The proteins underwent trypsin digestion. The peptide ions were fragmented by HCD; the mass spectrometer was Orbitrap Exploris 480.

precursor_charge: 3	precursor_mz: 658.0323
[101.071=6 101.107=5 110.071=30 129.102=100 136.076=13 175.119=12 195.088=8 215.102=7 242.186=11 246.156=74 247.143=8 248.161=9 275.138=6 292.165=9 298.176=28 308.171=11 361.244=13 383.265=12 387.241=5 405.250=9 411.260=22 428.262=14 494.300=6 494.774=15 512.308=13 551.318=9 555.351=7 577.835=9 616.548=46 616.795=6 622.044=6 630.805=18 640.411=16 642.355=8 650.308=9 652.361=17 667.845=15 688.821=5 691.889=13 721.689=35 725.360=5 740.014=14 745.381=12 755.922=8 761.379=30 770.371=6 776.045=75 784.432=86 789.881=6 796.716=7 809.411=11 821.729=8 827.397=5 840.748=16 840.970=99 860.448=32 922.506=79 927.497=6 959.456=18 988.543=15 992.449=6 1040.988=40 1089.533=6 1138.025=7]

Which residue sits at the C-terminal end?
R, that is, arginine.

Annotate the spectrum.
y15 2+ = 840.97; y14 2+ = 784.43; y16 2+ = 922.51; precursor-NH3 3+ = 652.36; y7 2+ = 428.26; y12 2+ = 691.89; Imm-Y = 136.08; y1 = 175.12; y10 2+ = 577.84; b3 = 405.25; b2 = 292.17; y13 2+ = 755.92; y11 2+ = 642.36; b2-NH3 = 275.14; Imm-Q = 101.07; b3-H2O = 387.24; a1 = 101.11

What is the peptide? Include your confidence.
KYIGQVEAIDRVTVQPR (confidence 90%)

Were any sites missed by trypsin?
Missed sites: 2, after K1 and R11.

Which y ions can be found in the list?
y1, y7, y10, y11, y12, y13, y14, y15 and y16.